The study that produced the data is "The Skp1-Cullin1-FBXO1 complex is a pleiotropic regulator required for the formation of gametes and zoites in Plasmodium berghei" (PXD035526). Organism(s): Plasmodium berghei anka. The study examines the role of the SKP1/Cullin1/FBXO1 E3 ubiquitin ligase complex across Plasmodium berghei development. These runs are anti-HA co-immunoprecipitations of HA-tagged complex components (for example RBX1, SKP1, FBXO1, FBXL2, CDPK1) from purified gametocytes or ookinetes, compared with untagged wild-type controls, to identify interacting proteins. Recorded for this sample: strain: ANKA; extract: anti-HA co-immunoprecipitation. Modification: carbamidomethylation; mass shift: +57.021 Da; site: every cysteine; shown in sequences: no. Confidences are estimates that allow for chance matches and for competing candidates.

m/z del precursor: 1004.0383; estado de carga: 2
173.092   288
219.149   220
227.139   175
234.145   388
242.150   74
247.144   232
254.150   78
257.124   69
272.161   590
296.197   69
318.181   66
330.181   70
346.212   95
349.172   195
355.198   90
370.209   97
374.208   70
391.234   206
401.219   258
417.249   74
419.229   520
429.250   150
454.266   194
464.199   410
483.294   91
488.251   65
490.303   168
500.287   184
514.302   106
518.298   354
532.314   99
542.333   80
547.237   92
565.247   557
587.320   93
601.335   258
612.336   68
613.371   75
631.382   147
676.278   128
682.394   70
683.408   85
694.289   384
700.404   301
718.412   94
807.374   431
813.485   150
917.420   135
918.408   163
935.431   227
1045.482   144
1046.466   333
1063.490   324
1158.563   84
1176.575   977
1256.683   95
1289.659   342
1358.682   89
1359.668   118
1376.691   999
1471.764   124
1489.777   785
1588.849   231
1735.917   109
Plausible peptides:
* TAVFVLSILQQLETN[Deamidated]DSK (0.99)
Modifications: deamidation on N15; Theoretical neutral mass: 2006.0572 Da; Measured neutral mass: 2006.062 Da; Stretches of unproven order: T1-A2, S17-K18
What each peak is: 173.092: b2 | 219.149: int(VF-CO) | 234.145: y2 | 242.150: int(LQ) | 247.144: int(VF) | 254.150: b3-H2O | 257.124: int(QQ) | 272.161: b3 | 318.181: int(AVF) | 346.212: int(VFV) | 349.172: y3 | 370.209: int(LQQ) | 391.234: a4 | 401.219: b4-H2O | 417.249: int(AVFV) | 419.229: b4 | 464.199: y4 | 483.294: int(ILQQ) | 490.303: a5 | 500.287: b5-H2O | 518.298: b5 | 547.237: y5-H2O | 565.247: y5 | 613.371: b6-H2O | 631.382: b6 | 676.278: y6-H2O | 694.289: y6 | 700.404: b7-H2O | 718.412: b7 | 807.374: y7 | 813.485: b8-H2O | 917.420: y8-H2O | 918.408: y8-NH3 | 935.431: y8 | 1045.482: y9-H2O | 1046.466: y9-NH3 | 1063.490: y9 | 1158.563: y10-H2O | 1176.575: y10 | 1289.659: y11 | 1358.682: y12-H2O | 1359.668: y12-NH3 | 1376.691: y12 | 1471.764: y13-H2O | 1489.777: y13 | 1588.849: y14 | 1735.917: y15